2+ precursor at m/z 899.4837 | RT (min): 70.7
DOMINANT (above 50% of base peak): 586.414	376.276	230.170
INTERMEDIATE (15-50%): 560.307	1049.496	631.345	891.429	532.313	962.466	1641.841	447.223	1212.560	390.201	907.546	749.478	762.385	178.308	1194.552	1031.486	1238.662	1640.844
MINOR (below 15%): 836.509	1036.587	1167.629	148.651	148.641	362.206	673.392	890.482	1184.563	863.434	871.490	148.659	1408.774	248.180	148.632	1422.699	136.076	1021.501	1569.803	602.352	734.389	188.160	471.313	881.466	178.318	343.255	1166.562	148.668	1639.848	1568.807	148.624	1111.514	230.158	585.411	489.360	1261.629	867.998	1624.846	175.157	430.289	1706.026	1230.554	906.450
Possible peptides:
  [+229.1629]-C[+57.0215]GIAMEASYPIK[+229.1629] (65%)
  [+229.1629]-C[+57.0215]GIAMEASYPLK[+229.1629] (35%)
The sequence fits with Ile and with Leu.
Measured neutral mass: 1796.953 Da
Ion assignments, taking the likeliest candidate: 136.08 [Imm-Y]; 230.17 [whole tag]; 362.21 [a1]; 376.28 [y1]; 390.20 [b1]; 447.22 [b2]; 489.36 [y2]; 532.31 [a3]; 560.31 [b3]; 586.41 [y3]; 631.35 [b4]; 734.39 [a5]; 749.48 [y4]; 762.39 [b5]; 836.51 [y5]; 863.43 [a6]; 890.48 [precursor-H2O++]; 891.43 [b6]; 907.55 [y6]; 962.47 [b7]; 1021.50 [a8]; 1031.49 [b8-H2O]; 1036.59 [y7]; 1049.50 [b8]; 1167.63 [y8]; 1184.56 [a9]; 1194.55 [b9-H2O]; 1212.56 [b9]; 1238.66 [y9]; 1408.77 [y11]; 1422.70 [b11]

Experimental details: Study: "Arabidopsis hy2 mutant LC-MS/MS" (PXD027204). Source species: Arabidopsis thaliana. Seedlings lysed in urea/SDS buffer, FASP digestion, TMT6 labelling, offline pre-fractionation on Ultimate 3000, nano-LC-MS/MS on Orbitrap Fusion Lumos with EASY-nLC; Proteome Discoverer 2.1 and Scaffold Q+. Recorded for this sample: strain: Col-4; material: seedlings; genotype: wild type; medium: half-strength Murashige and Skoog, 1% sucrose, agar; fraction: 5. Proteins were digested with trypsin. Instrument: Orbitrap Fusion Lumos (fragmentation by HCD).